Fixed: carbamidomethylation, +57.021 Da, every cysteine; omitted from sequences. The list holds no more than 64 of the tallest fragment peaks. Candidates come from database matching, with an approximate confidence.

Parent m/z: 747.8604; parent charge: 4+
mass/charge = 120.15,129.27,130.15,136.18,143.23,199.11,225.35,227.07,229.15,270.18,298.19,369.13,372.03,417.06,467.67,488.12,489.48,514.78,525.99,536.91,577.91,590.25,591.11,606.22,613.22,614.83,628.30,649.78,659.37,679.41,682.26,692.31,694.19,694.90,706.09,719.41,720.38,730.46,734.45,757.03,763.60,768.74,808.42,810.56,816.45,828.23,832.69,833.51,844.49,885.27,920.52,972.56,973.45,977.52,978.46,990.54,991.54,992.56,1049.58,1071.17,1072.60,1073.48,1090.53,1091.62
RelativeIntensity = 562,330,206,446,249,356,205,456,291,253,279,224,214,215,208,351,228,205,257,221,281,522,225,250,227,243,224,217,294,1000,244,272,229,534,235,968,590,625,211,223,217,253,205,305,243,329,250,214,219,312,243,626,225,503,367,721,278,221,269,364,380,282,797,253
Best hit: GLVEGKYDDLPEAAFYMVGTIEDAQEK [probable, 90%]
Formula: C133H202N30O46S | Monoisotopic mass: 2987.4110 Da | Matched intensity: 38% | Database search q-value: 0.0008 | Protein's organism: Methylorubrum extorquens | Measured neutral mass: 2987.412 Da | Order not shown by the fragments: G1-V3, E4-D9, P11-Y16, M17-V18, G19-I21, D23-K27
Peak labels: {"y6": 719.41, "b10": 1090.53, "y9": 990.54, "y6 13C": 720.38, "Imm-F": 120.15, "y5": 590.25, "b9": 977.52, "Imm-Y": 136.18, "b10-H2O or y10-NH3": 1072.60, "b9 13C": 978.46, "b16 2+": 885.27, "y9 13C": 991.54, "b10 13C": 1091.62, "b3": 270.18, "a2": 143.23, "b9 2+": 489.48, "y5 13C": 591.11, "y13-H2O 2+": 757.03, "b8-H2O": 844.49}

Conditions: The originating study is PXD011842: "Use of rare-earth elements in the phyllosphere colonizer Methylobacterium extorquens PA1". The sample was sourced from Methylorubrum extorquens PA1. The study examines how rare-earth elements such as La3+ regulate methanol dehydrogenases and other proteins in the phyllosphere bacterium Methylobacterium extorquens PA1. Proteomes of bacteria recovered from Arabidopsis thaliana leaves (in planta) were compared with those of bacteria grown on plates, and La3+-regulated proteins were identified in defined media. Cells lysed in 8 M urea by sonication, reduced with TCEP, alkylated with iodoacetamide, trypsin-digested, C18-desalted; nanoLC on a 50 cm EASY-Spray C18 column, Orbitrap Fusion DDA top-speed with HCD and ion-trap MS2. Conditions of this sample: strain: PA1; material: bacterial cells. Digestion protease: trypsin. Run on Orbitrap Fusion, fragmented with HCD. Fragment m/z values are accurate only to about 0.5.